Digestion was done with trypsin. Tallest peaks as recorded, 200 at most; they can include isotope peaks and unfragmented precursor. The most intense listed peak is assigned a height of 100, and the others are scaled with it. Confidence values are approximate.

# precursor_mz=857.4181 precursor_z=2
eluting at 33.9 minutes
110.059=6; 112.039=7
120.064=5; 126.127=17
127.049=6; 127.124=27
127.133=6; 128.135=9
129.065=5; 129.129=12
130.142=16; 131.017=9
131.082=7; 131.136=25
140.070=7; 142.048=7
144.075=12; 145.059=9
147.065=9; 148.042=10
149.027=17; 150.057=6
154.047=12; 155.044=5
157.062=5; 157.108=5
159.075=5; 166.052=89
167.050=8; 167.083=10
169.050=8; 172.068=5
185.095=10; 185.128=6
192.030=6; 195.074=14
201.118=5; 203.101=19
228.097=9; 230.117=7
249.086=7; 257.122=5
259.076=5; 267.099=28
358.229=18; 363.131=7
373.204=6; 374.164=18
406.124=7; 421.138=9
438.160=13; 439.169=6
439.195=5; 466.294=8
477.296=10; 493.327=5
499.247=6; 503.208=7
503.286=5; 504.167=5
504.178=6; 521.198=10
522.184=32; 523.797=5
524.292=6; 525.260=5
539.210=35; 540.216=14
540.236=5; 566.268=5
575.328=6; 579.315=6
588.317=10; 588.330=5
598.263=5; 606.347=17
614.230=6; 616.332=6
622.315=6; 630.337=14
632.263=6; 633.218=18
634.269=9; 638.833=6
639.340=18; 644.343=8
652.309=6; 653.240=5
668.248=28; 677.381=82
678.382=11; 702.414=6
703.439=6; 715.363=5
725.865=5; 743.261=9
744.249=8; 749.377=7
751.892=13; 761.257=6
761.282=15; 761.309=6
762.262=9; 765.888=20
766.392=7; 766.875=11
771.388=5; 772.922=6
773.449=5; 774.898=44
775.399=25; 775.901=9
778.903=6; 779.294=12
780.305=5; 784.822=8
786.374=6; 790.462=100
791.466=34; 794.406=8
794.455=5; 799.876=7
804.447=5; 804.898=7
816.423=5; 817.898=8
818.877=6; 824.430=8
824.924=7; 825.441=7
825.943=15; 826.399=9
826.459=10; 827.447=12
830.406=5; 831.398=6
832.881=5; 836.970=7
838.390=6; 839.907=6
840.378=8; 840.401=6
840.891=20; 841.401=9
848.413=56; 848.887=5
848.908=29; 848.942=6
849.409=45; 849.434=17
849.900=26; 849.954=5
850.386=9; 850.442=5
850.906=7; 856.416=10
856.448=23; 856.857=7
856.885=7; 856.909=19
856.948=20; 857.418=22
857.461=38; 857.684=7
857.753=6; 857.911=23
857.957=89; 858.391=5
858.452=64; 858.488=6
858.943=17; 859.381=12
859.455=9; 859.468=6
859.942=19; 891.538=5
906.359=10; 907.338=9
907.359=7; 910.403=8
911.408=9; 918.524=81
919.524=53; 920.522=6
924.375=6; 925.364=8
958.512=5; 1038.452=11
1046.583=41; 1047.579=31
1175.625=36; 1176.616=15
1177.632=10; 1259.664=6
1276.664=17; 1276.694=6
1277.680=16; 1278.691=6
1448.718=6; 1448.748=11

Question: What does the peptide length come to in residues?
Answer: 13 residues in total.

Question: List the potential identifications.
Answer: [TMT6plex]-QFTALQQETGNTM[Oxidation]
Match probability: 99%

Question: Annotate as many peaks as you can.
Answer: b5+ 790.462, y1+ 166.052, b4+ 677.381, b6+ 918.524, precursor-H2O++ 848.413, b6+ 13C 919.524, precursor-H2O++ 13C2 849.409, b7+ 1046.583, b8+ 1175.625, y5+ 539.210, b5+ 13C 791.466, y5-NH3+ 522.184, b7+ 13C 1047.579, precursor-H2O++ 13C 848.908, y2+ 267.099, y6+ 668.248, tag reporter 127.124, tag reporter 131.136, precursor++ 857.418, y2-CH4SO+ 203.101, b1+ 358.229, y4-CH4SO+ 374.164, b3+ 606.347, tag reporter 126.127, b9+ 1276.664, tag reporter 130.142, y5+ 13C 540.216, y4+ 438.160, y7-NH3+ 779.294, tag reporter 129.129, b4+ 13C 678.382, a2+ 477.296, y8-H2O+ 906.359, y5-H2O+ 521.198, y1-H2O+ 148.042, tag reporter 128.135, y4-NH3+ 421.138, y8-NH3+ 907.338, y2-H2O+ 249.086, y8-H2O+ 13C 907.359, int. TG-CO 131.082, y3-H2O+ 363.131, int. AL 185.128, tag reporter 127.133, int. LQQE 499.247, b6+ 13C2 920.522, y8+ 924.375, b9-NH3+ 1259.664, int. QQ 257.122, b5-NH3+ 773.449, precursor-NH3++ 848.887, int. TG 159.075, b3-H2O+ 588.330

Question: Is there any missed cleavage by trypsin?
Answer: No.

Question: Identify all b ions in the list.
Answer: b1, b3, b4, b5, b6, b7, b8 and b9.

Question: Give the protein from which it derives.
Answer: ADP,ATP carrier protein (HaLaN_20826, A0A699ZQ05, Haematococcus lacustris), residues 123 to 135.